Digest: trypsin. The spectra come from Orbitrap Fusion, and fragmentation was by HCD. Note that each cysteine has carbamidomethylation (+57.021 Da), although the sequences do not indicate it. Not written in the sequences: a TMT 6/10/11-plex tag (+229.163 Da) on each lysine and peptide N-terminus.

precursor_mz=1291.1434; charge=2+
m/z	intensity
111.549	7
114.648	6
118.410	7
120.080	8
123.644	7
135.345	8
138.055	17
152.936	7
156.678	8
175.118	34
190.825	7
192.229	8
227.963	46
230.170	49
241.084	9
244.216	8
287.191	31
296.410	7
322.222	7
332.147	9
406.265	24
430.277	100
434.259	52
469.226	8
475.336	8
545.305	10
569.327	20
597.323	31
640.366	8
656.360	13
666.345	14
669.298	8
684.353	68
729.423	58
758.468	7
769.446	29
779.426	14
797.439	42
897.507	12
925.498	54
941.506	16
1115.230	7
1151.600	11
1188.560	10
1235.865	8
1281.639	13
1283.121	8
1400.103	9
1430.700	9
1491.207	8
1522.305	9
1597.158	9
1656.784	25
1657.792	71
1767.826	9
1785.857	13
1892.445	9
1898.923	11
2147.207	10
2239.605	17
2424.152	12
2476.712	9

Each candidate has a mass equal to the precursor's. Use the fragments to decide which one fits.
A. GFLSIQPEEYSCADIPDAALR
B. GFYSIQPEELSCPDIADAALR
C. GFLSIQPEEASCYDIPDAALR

Answer: B, GFYSIQPEELSCPDIADAALR.

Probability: 99%
Labelled peaks:
120.08 → F immonium
175.12 → y1
230.17 → whole tag
287.19 → b1
406.27 → a2
430.28 → y4
434.26 → b2
469.23 → internal PEEL
545.31 → y5
569.33 → a3
597.32 → b3
656.36 → a4
666.35 → b4-H2O
684.35 → b4
729.42 → y7
769.45 → a5
779.43 → b5-H2O
797.44 → b5
897.51 → a6
925.50 → b6
941.51 → y9
1151.60 → b8
1188.56 → y11
1430.70 → y13
1656.78 → y15
1767.83 → y16-NH3